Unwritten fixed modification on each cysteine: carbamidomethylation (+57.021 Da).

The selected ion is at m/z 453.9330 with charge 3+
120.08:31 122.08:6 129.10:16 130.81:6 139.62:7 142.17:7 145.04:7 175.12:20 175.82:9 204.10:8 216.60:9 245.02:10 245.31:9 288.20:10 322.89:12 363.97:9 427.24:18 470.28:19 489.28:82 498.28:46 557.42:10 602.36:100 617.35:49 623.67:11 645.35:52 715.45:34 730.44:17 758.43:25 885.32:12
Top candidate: RGGGVAFLLSNLR (prob. 99%)
Elemental formula: C60H102N20O16
Error: -0.8 ppm
Intensity explained: 77%
Bonds covered: 7 of 12
From protein: Ribonucleoside-diphosphate reductase 2 subunit alpha (nrdE, P39452)
Protein's organism: Escherichia coli
Order not shown by the fragments: R1-V5, S10-N11
Matched peaks: 120.08: imm. F, 175.12: y1, 288.20: y2, 427.24: b5, 470.28: a6, 489.28: y4, 498.28: b6, 602.36: y5, 617.35: a7, 645.35: b7, 715.45: y6, 730.44: a8, 758.43: b8

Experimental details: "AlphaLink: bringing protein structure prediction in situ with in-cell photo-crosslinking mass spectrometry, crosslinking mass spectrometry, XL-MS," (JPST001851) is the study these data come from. Organism: Escherichia coli. Photo-leucine labelled E. coli UV-crosslinked in cells; membrane enrichment, SDS-PAGE in-gel trypsin digestion, SCX then SEC fractionation; C18 nanoLC on Orbitrap Fusion Lumos, DDA, decision-tree HCD, Orbitrap MS2. Experimental condition: run type: fraction series; strain: K12; material: cells; treatment: photo-leucine labelling and in-cell UV crosslinking; dose: 0.75 mM photo-leucine; time: 22 h growth; medium: M9 minimal medium with 0.2% glucose; extract: membrane fraction, crosslinked peptides enriched by SCX and SEC; fraction: SCX20_SEC10. Proteins were proteolysed with trypsin. MS instrument: Orbitrap Fusion Lumos.